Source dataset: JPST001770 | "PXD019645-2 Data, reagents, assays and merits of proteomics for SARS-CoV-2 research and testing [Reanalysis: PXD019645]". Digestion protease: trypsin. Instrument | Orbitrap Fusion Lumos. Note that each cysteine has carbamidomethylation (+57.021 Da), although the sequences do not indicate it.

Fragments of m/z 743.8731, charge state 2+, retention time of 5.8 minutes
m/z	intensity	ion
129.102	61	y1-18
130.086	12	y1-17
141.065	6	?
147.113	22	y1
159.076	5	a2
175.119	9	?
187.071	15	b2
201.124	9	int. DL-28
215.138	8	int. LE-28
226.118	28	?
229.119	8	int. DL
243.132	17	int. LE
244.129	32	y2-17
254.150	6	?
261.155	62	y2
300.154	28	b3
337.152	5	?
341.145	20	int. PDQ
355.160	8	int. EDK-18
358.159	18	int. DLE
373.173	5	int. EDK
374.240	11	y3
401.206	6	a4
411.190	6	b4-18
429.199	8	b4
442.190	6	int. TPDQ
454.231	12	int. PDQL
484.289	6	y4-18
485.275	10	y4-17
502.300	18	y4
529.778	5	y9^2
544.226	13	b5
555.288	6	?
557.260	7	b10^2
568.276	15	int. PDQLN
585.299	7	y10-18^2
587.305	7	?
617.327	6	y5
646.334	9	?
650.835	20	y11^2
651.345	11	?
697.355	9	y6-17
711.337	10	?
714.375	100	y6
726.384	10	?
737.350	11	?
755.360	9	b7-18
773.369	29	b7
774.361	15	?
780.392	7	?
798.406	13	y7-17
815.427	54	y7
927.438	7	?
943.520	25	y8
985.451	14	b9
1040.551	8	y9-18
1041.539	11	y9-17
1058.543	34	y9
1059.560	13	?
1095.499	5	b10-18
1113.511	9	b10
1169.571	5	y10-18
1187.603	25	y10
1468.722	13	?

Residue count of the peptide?
Number of residues: 13.

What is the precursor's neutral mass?
(m/z − 1.00728) × 2 = 1485.732 Da.

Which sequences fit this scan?
ADLEDKTPDQLNK (firm)

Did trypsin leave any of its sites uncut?
It contains 1, located after K6.